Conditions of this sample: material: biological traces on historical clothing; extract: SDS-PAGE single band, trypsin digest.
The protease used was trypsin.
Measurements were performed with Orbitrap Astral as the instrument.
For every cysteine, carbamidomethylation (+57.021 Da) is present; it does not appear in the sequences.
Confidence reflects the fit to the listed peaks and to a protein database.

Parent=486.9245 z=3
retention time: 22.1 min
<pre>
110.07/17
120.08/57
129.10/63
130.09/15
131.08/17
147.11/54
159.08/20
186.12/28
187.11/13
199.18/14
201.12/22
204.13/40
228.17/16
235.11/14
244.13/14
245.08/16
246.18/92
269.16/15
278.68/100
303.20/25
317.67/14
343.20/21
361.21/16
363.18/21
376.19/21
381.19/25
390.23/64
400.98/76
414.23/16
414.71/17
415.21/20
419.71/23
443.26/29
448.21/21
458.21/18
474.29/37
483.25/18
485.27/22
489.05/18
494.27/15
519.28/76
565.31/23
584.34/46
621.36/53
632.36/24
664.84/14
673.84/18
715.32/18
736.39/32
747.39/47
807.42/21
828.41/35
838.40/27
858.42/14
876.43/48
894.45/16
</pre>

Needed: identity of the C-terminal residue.
It is lysine (K).

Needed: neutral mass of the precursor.
That works out to 1457.752 Da: (m/z − 1.00728) × 3.

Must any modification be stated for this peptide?
No reportable modification.

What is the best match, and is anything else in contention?
1. DKHIASADFLDVK 0.99

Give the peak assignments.
110.07: imm H
120.08: imm F
129.10: y1-H2O
130.09: y1-NH3
147.11: y1
228.17: y2-H2O
244.13: b2
246.18: y2
317.67: b6-H2O^2+
343.20: y3-H2O
361.21: y3
363.18: b3-H2O
376.19: internal-DFL
381.19: b3
419.71: b8^2+
474.29: y4
483.25: y9^2+
494.27: b4
565.31: b5
621.36: y5
736.39: y6
807.42: y7
838.40: b8
894.45: y8
Likely also present: LGKDAVEDLESVGK, charge 3, m/z 487.26; its peaks: y2 204.13, y3 303.20, y4 390.23, b4 414.23, b5 485.27, y5 519.28, b6 584.34, y6 632.36, y7 747.39, b8 828.41, y8 876.43